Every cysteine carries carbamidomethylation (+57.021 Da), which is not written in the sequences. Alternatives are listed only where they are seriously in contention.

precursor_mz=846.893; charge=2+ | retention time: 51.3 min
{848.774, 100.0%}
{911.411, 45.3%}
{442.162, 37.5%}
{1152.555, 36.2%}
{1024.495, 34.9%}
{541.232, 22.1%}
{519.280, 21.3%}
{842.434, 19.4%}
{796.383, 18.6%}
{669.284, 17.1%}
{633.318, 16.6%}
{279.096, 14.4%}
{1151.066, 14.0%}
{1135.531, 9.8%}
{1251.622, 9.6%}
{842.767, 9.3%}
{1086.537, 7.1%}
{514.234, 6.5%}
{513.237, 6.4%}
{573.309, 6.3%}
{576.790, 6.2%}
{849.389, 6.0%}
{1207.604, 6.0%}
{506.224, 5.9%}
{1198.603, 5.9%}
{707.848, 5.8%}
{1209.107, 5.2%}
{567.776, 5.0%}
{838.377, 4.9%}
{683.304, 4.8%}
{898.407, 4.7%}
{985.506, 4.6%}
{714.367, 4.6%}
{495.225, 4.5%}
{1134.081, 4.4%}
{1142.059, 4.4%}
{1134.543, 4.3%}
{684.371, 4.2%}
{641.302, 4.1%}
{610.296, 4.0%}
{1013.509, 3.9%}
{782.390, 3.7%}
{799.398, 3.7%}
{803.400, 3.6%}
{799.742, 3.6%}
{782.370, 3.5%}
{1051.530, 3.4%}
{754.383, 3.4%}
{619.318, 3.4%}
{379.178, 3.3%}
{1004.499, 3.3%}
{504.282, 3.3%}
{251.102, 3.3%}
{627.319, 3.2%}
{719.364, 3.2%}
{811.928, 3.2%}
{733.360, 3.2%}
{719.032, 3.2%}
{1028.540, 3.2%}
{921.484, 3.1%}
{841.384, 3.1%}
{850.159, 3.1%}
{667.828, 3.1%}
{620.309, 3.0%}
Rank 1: YDYVQLDYNPSTSK, probability 0.99
PTMs: none; Formula: C76H109N17O27; Monoisotopic mass: 1691.7679 Da; Bond coverage: 8 of 13; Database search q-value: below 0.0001; Observed mass: 1691.771 Da
Explained peaks:
mz,ion
251.102,a2
279.096,b2
442.162,b3
504.282,internal YVQL
506.224,internal DYVQ
513.237,a4
519.280,y5
541.232,b4
567.776,y10-H2O++
576.790,y10++
633.318,y6
669.284,b5
707.848,y12++
782.370,b6
796.383,y7
838.377,p-NH3++
911.411,y8
1024.495,y9
1134.543,y10-H2O
1135.531,y10-NH3
1152.555,y10
1251.622,y11

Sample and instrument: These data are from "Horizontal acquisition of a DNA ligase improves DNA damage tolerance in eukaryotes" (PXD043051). Source species: Adineta vaga. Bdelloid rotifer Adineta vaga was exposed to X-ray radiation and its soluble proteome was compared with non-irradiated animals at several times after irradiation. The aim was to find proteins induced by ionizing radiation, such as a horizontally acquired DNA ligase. Proteins were cut into peptides with trypsin. The peptides were measured on timsTOF Pro.